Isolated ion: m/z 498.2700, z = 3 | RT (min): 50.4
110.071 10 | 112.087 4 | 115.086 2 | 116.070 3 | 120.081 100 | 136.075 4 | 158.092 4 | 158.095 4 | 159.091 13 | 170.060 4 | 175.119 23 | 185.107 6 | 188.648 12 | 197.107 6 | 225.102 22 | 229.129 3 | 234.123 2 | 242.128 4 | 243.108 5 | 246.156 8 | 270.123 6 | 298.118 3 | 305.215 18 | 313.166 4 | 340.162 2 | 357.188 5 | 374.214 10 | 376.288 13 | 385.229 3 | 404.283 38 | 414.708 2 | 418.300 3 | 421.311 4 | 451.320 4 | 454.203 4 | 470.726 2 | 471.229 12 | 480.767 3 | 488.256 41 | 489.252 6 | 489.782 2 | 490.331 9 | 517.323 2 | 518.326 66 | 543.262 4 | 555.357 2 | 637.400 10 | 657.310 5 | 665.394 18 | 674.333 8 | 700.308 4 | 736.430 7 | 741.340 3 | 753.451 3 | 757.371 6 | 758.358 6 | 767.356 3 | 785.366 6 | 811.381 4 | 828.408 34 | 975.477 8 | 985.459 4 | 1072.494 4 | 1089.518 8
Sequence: (tmtpro)-VNFAT(-h2o)WNQAR
Estimated confidence: 90%
Mods: a TMTpro tag on the N-terminus and dehydration on T5
Formula: C62[13C]7H102N18[15N]2O17
Explained intensity: 76%
Neutral mass: 1491.788 Da
Stretches of unproven order: none
Fragment ions:
110.071 10 "?" | 112.087 4 "imm(R-NH3)" | 115.086 2 "?" | 116.070 3 "?" | 120.081 100 "imm(F)" | 136.075 4 "?" | 158.092 4 "y1-NH3" | 158.095 4 "?" | 159.091 13 "imm(W)" | 170.060 4 "?" | 175.119 23 "y1" | 185.107 6 "?" | 188.648 12 "?" | 197.107 6 "?" | 225.102 22 "?" | 229.129 3 "y2-NH3" | 234.123 2 "?" | 242.128 4 "int. T(-h2o)W-CO" | 243.108 5 "int. NQ" | 246.156 8 "y2" | 270.123 6 "int. T(-h2o)W" | 298.118 3 "?" | 305.215 18 "cleaved tag" | 313.166 4 "?" | 340.162 2 "?" | 357.188 5 "y3-NH3" | 374.214 10 "y3" | 376.288 13 "a1" | 385.229 3 "?" | 404.283 38 "b1" | 414.708 2 "y7 2+" | 418.300 3 "?" | 421.311 4 "?" | 451.320 4 "?" | 454.203 4 "?" | 470.726 2 "?" | 471.229 12 "y4-NH3" | 480.767 3 "?" | 488.256 41 "y4" | 489.252 6 "?" | 489.782 2 "?" | 490.331 9 "a2" | 517.323 2 "?" | 518.326 66 "b2" | 543.262 4 "?" | 555.357 2 "?" | 637.400 10 "a3" | 657.310 5 "y5-NH3" | 665.394 18 "b3" | 674.333 8 "y5" | 700.308 4 "?" | 736.430 7 "b4" | 741.340 3 "?" | 753.451 3 "?" | 757.371 6 "y6" | 758.358 6 "?" | 767.356 3 "?" | 785.366 6 "?" | 811.381 4 "y7-NH3" | 828.408 34 "y7" | 975.477 8 "y8" | 985.459 4 "?" | 1072.494 4 "y9-NH3" | 1089.518 8 "y9"

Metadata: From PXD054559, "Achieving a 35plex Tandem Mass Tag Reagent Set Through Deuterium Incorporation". The sample was obtained from Homo sapiens. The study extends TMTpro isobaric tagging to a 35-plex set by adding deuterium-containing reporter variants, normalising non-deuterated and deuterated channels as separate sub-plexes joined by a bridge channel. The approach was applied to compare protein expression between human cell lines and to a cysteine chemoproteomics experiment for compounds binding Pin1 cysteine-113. Sample details: material: cells. Peptides were generated by digestion with trypsin. Method used for fragmentation: HCD.